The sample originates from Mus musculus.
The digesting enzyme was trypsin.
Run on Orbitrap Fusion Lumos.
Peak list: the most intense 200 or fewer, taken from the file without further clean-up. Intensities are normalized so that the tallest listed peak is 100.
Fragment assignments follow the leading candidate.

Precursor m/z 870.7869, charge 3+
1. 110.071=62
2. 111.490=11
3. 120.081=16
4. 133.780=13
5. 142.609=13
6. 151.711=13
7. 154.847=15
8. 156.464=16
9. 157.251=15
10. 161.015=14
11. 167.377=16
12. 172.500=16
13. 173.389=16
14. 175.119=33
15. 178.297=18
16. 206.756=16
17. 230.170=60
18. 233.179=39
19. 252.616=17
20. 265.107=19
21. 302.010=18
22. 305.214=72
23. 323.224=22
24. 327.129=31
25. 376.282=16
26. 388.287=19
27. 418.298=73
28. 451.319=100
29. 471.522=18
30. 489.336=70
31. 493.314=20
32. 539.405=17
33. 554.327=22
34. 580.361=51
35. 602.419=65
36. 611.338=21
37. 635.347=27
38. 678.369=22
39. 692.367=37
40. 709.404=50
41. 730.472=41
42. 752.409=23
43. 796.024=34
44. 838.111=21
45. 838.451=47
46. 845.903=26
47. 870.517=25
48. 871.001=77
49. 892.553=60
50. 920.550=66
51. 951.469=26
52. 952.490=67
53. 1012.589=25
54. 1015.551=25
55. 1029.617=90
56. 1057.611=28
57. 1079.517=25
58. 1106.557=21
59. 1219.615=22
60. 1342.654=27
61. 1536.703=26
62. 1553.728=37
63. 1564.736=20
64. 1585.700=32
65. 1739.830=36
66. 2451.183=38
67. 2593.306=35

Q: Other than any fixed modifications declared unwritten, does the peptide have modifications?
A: Reportable modification: yes; a TMTpro tag on the N-terminus, oxidation to kynurenine on W5 and a TMTpro tag on K16.

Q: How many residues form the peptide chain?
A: Length: 16 residues.

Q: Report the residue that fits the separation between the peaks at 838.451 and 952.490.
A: Spacing 114.039 -> asparagine (N), residue mass 114.043.

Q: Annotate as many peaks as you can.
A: 451.319 (y1); 580.361 (y2); 709.404 (y3); 838.451 (y4); 952.490 (y5); 1553.728 (y10); 845.903 (y11^2+); 418.298 (b1); 489.336 (b2); 602.419 (b3); 730.472 (b4); 920.550 (b5); 1057.611 (b6); 635.347 (b8^2+); 692.367 (b9^2+); 951.469 (b13^2+); 1536.703 (y10-NH3); 892.553 (a5); 1029.617 (a6); 327.129 (internal-PDN); 110.071 (immonium H); 120.081 (immonium F); 305.214 (cleaved tag)

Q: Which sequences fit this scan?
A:
1. [TMTpro]-LALQW[Trp->Kynurenin]HPDNFQNEEEK[TMTpro] - very likely, 90%

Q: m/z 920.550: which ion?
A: It is b5 at m/z 920.550: the first 5 residues (LALQW), charge 1+.

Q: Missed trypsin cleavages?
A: Zero missed sites.

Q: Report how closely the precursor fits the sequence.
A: The error is +0.7 ppm relative to the theoretical m/z of 870.7863.